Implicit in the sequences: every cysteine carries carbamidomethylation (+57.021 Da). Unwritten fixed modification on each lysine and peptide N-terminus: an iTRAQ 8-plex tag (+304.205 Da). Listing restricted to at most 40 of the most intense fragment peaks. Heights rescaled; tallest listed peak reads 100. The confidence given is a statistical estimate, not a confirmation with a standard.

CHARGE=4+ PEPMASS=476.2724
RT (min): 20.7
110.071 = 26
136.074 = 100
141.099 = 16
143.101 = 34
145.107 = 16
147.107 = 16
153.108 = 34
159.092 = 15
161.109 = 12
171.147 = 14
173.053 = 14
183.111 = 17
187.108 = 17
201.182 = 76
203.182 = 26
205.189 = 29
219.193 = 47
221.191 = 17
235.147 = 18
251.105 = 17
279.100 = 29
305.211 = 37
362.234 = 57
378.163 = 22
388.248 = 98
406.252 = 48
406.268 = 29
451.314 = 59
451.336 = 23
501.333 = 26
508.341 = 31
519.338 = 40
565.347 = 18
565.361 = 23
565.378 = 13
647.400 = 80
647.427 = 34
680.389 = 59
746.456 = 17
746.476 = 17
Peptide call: TLQVVYDVN[Deamidated]GGK
Match confidence: 0.98
Mods: deamidation on N9
Molecular formula: C71[13C]14H140N20[15N]2O26
Mass error: -6.0 ppm
Intensity explained: 38%
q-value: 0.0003
Order not shown by the fragments: V5-V8
Matched peaks:
451.314: y1 +K
508.341: y2 +G
565.361: y3 +G
680.389: y4 +N[Deamidated]
406.268: b1 +T
519.338: b2 +L
647.400: b3 +Q
746.476: b4 +V
501.333: b2-H2O
136.074: immonium Y
305.211: whole tag

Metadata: Organism(s): Arachis hypogaea. Digestion was done with trypsin. For these measurements the instrument was TripleTOF 5600.